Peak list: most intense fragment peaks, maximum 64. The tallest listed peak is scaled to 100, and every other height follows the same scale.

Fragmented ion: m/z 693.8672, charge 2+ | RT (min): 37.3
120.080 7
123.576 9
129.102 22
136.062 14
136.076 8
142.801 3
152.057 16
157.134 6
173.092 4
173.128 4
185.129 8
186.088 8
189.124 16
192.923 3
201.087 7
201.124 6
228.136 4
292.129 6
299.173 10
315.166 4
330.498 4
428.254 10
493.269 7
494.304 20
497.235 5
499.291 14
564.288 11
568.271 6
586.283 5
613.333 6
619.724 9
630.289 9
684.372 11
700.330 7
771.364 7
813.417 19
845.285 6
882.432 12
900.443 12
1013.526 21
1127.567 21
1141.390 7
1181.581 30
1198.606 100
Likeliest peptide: AEKVANAESLNAIG 0.99
Mods: none; Elemental formula: C58H99N17O22; Calculated monoisotopic mass: 1385.7151 Da; Explained intensity: 66%; Bond coverage: 10 of 13; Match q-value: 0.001; From protein: Transferrin receptor protein 1 (TFRC, P02786); Taxon: Homo sapiens; Neutral mass: 1385.720 Da; Order not shown by the fragments: A1-E2, K3-V4, I13-G14
Peak annotations:
int AI-CO	157.134
a_2	173.092
int SL-CO	173.128
int AI	185.129
int AN	186.088
y_2	189.124
b_2	201.087
int SL	201.124
int LN	228.136
int LNA	299.173
int SLN	315.166
b_4	428.254
b_5	499.291
b_11²⁺	564.288
b_6	613.333
b_7	684.372
b_8	813.417
b_9-H2O	882.432
b_9	900.443
b_10	1013.526
b_11	1127.567
b_12-NH3	1181.581
b_12	1198.606

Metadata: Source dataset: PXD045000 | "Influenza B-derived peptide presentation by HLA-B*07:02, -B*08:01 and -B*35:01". The sample material stems from Homo sapiens. Sample details: strain: C1R.B*35:01; material: B-lymphoblastoid cells; genotype: transfected with HLA-B*35:01; treatment: uninfected; extract: HLA class I peptides immunopurified with W6/32 antibody; fraction: pool 3. Digestion enzyme: none used. Run on Q Exactive.